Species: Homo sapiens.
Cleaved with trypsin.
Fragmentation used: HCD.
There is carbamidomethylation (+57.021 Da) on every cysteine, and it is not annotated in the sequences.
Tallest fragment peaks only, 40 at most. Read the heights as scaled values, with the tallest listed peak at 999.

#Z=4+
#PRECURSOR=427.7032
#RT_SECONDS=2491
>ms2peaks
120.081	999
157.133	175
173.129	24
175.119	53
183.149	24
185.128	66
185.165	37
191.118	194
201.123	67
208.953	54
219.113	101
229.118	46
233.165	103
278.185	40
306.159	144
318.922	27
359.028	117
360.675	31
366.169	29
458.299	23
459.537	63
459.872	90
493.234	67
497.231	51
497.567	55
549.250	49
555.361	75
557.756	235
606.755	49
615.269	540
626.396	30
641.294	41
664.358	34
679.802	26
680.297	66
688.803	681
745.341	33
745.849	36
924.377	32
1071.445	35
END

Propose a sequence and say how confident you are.
FALFDEQHREEMR
ID confidence: 99%

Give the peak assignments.
m/z 175.119: y1
m/z 306.159: y2
m/z 360.675: y5++
m/z 493.234: y7++
m/z 557.756: y8++
m/z 615.269: y9++
m/z 688.803: y10++
m/z 459.537: y10+++
m/z 745.341: y11++
m/z 497.231: y11+++
m/z 219.113: b2
m/z 606.755: y9-NH3++
m/z 679.802: y10-H2O++
m/z 680.297: y10-NH3++
m/z 191.118: a2
m/z 157.133: AL-CO internal
m/z 185.128: AL internal
m/z 120.081: F immonium
m/z 459.872: y10+++ isotope
m/z 497.567: y11+++ isotope
m/z 745.849: y11++ isotope

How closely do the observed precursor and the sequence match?
The theoretical m/z is 427.7031, which gives an error of +0.1 ppm.